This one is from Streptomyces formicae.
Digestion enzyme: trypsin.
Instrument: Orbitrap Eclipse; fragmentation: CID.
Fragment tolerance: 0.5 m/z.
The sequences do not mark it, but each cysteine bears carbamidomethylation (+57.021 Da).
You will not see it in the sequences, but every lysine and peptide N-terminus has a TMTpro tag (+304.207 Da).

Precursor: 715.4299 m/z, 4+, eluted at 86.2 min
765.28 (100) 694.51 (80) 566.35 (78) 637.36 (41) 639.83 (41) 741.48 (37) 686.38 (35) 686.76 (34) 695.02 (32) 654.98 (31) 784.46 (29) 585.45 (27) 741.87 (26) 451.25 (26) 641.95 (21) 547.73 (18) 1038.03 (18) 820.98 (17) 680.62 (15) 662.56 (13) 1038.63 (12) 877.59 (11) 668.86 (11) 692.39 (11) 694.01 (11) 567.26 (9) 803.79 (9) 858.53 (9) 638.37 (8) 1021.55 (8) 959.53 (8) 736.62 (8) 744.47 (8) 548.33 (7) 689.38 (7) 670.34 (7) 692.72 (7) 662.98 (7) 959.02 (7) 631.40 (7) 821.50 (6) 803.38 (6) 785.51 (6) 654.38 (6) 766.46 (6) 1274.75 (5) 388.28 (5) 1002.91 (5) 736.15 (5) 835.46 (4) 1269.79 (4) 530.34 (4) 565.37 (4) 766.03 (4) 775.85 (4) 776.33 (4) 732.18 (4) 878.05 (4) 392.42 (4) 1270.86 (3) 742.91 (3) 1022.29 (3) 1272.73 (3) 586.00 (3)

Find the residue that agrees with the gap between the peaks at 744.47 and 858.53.
The spacing comes out at 114.06. That corresponds to asparagine (N), residue mass 114.04.

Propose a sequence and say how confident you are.
VQVINPKPGVLYSAFADK - near certain

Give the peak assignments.
ion	m/z
y1	451.25
y2-18	548.33
y2	566.35
y2 13C	567.26
b3	631.40
y3	637.36
y3 13C	638.37
b7(2+)	694.51
y11(2+)	736.62
b4	744.47
y4	784.46
y4 13C	785.51
b10(2+)	820.98
b5	858.53
b11(2+)	877.59
b12(2+)	959.02
b14(2+)	1038.03

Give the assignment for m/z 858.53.
The peak at m/z 858.53 is assigned to b5, which represents the first 5 residues (VQVIN), charge 1+.

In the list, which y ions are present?
y1, y2, y3, y4 and y11.

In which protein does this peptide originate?
SD-repeat containing protein B domain-containing protein (KY5_0206c, A0A291Q152), residues 113 to 130.